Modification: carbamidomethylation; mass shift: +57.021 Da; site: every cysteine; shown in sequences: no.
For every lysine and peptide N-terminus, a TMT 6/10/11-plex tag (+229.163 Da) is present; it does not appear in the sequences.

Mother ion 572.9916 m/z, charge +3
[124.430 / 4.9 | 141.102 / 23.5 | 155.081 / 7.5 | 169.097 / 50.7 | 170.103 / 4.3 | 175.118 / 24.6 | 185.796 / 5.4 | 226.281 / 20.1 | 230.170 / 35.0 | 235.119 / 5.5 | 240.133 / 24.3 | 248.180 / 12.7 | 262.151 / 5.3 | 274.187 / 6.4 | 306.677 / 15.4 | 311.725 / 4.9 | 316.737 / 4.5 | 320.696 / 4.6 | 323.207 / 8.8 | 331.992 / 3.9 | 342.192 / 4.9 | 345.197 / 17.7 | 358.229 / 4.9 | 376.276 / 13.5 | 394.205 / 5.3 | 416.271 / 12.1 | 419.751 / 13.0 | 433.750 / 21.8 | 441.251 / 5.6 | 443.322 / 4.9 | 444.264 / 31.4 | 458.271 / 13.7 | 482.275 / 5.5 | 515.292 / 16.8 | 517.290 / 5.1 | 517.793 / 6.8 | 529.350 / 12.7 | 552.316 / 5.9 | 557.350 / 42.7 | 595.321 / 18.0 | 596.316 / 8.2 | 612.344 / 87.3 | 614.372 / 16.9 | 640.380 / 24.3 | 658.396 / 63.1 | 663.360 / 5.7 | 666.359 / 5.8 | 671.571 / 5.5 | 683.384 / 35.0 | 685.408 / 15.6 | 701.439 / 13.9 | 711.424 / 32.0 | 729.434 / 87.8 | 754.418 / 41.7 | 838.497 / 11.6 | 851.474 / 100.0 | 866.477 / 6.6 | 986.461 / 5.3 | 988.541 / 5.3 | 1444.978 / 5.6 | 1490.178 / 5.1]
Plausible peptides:
* DVLTAHPAAPGPVSR	0.99
Molecular formula: C73[13C]4H126N21[15N]O22
Theoretical neutral mass: 1715.9522 Da
Precursor mass error: +0.5 ppm
Share of listed intensity explained: 81%
Bond coverage: 13 of 14
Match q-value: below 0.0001
From protein: SUN domain-containing protein 1 (SUN1, O94901)
Position in protein: 196-210
Measured neutral mass: 1715.953 Da
Residues whose order the peaks leave open: P12-V13
Assigned peaks:
[124.430 / 4.9 [n/a] | 141.102 / 23.5 [internal PA-CO] | 155.081 / 7.5 [internal PG] | 169.097 / 50.7 [internal PA] | 170.103 / 4.3 [n/a] | 175.118 / 24.6 [y1+] | 185.796 / 5.4 [n/a] | 226.281 / 20.1 [n/a] | 230.170 / 35.0 [whole tag] | 235.119 / 5.5 [internal HP] | 240.133 / 24.3 [internal PAA] | 248.180 / 12.7 [n/a] | 262.151 / 5.3 [y2+] | 274.187 / 6.4 [n/a] | 306.677 / 15.4 [y6++] | 311.725 / 4.9 [n/a] | 316.737 / 4.5 [n/a] | 320.696 / 4.6 [n/a] | 323.207 / 8.8 [n/a] | 331.992 / 3.9 [n/a] | 342.192 / 4.9 [y7++] | 345.197 / 17.7 [b1+] | 358.229 / 4.9 [n/a] | 376.276 / 13.5 [n/a] | 394.205 / 5.3 [internal PAAPG] | 416.271 / 12.1 [a2+] | 419.751 / 13.0 [n/a] | 433.750 / 21.8 [b6++] | 441.251 / 5.6 [y4-NH3+] | 443.322 / 4.9 [n/a] | 444.264 / 31.4 [b2+] | 458.271 / 13.7 [y4+] | 482.275 / 5.5 [b7++] | 515.292 / 16.8 [y5+] | 517.290 / 5.1 [n/a] | 517.793 / 6.8 [b8++] | 529.350 / 12.7 [a3+] | 552.316 / 5.9 [n/a] | 557.350 / 42.7 [b3+] | 595.321 / 18.0 [y6-NH3+] | 596.316 / 8.2 [n/a] | 612.344 / 87.3 [y6+] | 614.372 / 16.9 [n/a] | 640.380 / 24.3 [b4-H2O+] | 658.396 / 63.1 [b4+] | 663.360 / 5.7 [n/a] | 666.359 / 5.8 [y7-NH3+] | 671.571 / 5.5 [n/a] | 683.384 / 35.0 [y7+] | 685.408 / 15.6 [n/a] | 701.439 / 13.9 [a5+] | 711.424 / 32.0 [b5-H2O+] | 729.434 / 87.8 [b5+] | 754.418 / 41.7 [y8+] | 838.497 / 11.6 [n/a] | 851.474 / 100.0 [y9+] | 866.477 / 6.6 [n/a] | 986.461 / 5.3 [n/a] | 988.541 / 5.3 [y10+] | 1444.978 / 5.6 [n/a] | 1490.178 / 5.1 [n/a]]

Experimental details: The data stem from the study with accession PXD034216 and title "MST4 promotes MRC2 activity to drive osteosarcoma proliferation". Biological source: Homo sapiens. Digestion protease: trypsin. Peptides were fragmented with HCD and the spectra were recorded on Orbitrap Fusion.